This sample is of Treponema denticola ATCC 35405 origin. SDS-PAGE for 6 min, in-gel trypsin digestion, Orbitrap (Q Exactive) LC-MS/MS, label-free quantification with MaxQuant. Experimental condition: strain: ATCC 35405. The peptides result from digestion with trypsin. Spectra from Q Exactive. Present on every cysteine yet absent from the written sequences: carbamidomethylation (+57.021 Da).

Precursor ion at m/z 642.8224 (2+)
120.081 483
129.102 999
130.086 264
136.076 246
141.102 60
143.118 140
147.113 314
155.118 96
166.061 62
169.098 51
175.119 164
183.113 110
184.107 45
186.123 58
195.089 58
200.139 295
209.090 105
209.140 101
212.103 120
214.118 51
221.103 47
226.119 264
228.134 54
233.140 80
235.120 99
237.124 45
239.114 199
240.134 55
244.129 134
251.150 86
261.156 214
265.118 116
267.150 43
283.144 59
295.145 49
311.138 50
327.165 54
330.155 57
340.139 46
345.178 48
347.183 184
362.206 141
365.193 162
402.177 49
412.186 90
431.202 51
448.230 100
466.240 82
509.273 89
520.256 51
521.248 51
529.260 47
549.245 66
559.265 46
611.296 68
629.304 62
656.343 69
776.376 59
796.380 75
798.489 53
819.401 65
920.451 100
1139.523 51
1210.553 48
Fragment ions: [(147.11, "y1"), (261.16, "y2"), (362.21, "y3"), (509.27, "y4"), (656.34, "y5"), (819.40, "y6"), (920.45, "y7"), (529.26, "y8^2+"), (228.13, "b2"), (365.19, "b3"), (466.24, "b4"), (629.30, "b5"), (776.38, "b6"), (129.10, "y1-H2O"), (130.09, "y1-NH3"), (244.13, "y2-NH3"), (345.18, "y3-NH3"), (520.26, "y8-H2O^2+"), (347.18, "b3-H2O"), (448.23, "b4-H2O"), (611.30, "b5-H2O"), (200.14, "a2"), (221.10, "internal HT-H2O"), (237.12, "internal TY-CO"), (239.11, "internal HT"), (251.15, "internal LH"), (265.12, "internal TY"), (267.15, "internal FF-CO"), (283.14, "internal YF-CO"), (295.15, "internal FF"), (311.14, "internal YF"), (402.18, "internal HTY"), (412.19, "internal TYF"), (549.25, "internal HTYF"), (120.08, "F immonium"), (136.08, "Y immonium")]
Shortlist:
  NLHTYFFTNK: firm, 99%
Monoisotopic mass: 1283.6299 Da | Intensity explained: 70% | Bond coverage: 8 of 9 | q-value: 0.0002 | Protein match: Oligopeptide/dipeptide ABC transporter, ATP-binding protein (TDE_1068, F7IU52) | Protein positions: 10-19 | Protein's organism: Treponema denticola | Neutral mass: 1283.630 Da | Order not fixed by the main ion series: N1-L2